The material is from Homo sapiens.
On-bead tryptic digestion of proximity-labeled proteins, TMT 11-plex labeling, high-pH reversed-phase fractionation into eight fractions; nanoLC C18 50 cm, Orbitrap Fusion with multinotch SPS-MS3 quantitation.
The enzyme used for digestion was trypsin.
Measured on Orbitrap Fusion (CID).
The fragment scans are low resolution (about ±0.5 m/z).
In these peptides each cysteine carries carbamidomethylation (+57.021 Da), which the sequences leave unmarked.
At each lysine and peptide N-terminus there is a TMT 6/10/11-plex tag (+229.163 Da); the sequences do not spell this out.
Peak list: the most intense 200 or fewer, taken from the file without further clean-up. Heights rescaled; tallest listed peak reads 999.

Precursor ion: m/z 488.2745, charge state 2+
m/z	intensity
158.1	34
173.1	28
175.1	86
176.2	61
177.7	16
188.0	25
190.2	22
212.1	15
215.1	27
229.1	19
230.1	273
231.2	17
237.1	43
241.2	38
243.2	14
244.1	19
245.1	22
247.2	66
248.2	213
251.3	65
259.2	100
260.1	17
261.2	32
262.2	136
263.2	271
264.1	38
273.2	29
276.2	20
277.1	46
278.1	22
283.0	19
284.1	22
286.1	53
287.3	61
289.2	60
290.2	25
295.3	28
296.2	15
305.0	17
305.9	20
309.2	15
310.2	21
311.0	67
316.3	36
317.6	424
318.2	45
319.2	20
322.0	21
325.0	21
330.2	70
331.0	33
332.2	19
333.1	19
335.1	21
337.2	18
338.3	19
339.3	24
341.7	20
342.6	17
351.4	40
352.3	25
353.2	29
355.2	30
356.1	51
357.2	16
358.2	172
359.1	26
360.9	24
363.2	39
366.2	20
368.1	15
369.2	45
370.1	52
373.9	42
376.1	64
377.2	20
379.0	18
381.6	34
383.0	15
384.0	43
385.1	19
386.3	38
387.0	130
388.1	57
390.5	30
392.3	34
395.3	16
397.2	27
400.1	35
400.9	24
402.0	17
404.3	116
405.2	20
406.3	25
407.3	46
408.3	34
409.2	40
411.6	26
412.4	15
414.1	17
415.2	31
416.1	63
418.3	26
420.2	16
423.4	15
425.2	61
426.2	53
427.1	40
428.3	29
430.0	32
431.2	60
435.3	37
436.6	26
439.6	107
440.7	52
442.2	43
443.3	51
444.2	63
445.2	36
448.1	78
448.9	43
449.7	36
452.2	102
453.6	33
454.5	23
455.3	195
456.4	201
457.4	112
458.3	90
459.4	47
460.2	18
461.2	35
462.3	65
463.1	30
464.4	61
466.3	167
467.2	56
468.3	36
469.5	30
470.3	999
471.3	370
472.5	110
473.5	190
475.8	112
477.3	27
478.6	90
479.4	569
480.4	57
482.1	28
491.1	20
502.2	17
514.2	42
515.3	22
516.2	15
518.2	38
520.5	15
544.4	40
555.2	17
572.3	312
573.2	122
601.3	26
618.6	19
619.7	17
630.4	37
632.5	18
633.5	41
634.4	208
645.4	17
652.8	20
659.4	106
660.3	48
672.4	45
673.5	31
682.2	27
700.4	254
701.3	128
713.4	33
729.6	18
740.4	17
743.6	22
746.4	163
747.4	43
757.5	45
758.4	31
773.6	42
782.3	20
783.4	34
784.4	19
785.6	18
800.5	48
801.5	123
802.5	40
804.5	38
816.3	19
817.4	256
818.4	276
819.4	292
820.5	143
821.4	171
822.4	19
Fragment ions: 479.4 (p-H2O²⁺), 317.6 (b1), 572.3 (y5), 700.4 (b5), 701.3 (b5 isotope), 801.5 (b6), 573.2 (y5 isotope), 404.3 (b2), 659.4 (y6), 259.2 (y2-NH3), 175.1 (y1), 660.3 (y6 isotope), 802.5 (b6 isotope), 276.2 (y2), 405.2 (b2 isotope)
Rank 1: SSQAPTR - 40%; SSPAQTR - 10%; GVADQTR - 5%
More than one peptide fits the precursor and some of the fragments.